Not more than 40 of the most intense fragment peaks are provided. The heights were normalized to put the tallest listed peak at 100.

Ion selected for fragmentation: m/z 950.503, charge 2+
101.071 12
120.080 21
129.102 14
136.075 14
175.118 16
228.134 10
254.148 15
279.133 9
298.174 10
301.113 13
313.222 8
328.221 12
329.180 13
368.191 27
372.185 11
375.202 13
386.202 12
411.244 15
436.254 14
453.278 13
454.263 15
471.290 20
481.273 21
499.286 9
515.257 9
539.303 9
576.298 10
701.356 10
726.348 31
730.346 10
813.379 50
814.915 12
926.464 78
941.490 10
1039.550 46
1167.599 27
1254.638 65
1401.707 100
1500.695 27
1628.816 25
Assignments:
y12	1401.707
y8	926.464
y11	1254.638
y7	813.379
y9	1039.550
y6	726.348
b5-H2O	368.191
y10	1167.599
b6-H2O	481.273
F immonium	120.080
a6	471.290
y1	175.118
y3	411.244
b3-H2O	254.148
b4	329.180
int GGIF	375.202
b5	386.202
y15++	814.915
Q immonium	101.071
precursor-H2O++	941.490
y12++	701.356
int IGG	228.134
b6	499.286
Possible sequences:
* GTIGGIFSQILSGEEHVR: 99%
Elemental formula: C83H134N24O27
Monoisotopic mass: 1898.9850 Da
Matched intensity: 74%
Cleavages seen: 12 of 17
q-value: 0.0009
From protein: Apoptosis inhibitor 5-like (LOC116306819, A0A6P8J5X7)
Protein positions: 133-150
Order not shown by the fragments: G1-I3, G13-E15, H16-V17

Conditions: The sample material stems from Actinia fragacea. Peptides were generated by digestion with trypsin. Instrument: Q Exactive HF.